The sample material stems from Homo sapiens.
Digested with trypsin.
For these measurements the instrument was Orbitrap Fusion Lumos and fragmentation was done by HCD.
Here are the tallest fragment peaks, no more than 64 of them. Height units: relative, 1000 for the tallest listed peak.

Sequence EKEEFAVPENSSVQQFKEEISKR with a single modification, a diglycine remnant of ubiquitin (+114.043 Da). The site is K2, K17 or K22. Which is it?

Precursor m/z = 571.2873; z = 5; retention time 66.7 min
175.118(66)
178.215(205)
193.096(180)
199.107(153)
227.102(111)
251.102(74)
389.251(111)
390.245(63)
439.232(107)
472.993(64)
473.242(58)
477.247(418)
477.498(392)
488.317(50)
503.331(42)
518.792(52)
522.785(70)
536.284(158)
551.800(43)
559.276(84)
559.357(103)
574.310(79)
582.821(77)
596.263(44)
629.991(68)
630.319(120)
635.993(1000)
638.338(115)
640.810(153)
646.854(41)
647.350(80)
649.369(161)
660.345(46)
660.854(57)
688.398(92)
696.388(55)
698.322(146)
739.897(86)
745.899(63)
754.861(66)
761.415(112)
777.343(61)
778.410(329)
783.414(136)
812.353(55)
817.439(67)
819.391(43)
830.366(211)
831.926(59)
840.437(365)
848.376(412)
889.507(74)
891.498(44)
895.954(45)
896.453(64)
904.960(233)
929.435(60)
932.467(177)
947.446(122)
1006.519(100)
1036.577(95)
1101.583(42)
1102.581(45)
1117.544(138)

K2 carries the modification: EK(gg)EEFAVPENSSVQQFKEEISKR. Take y16+++ at 635.993, b6 at 848.376 and y15++ at 904.960: this evidence fits K2 and not K17. Take y16+++ at 635.993, b6 at 848.376 and y15++ at 904.960: this evidence fits K2 and not K22.

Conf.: 99%
Annotation: 175.12 [y1] | 199.11 [internal-PE-CO] | 227.10 [internal-PE] | 390.25 [y3] | 473.24 [a3] | 503.33 [y4] | 518.79 [y8++] | 574.31 [y9-NH3++] | 582.82 [y9++] | 635.99 [y16+++] | 638.34 [y10-NH3++] | 646.85 [y10++] | 696.39 [y11++] | 739.90 [y12++] | 761.42 [y6] | 777.34 [b5] | 783.41 [y13++] | 830.37 [b6-H2O] | 831.93 [y14-NH3++] | 840.44 [y14++] | 848.38 [b6] | 889.51 [y7] | 895.95 [y15-H2O++] | 896.45 [y15-NH3++] | 904.96 [y15++] | 929.44 [b7-H2O] | 947.45 [b7] | 1036.58 [y8]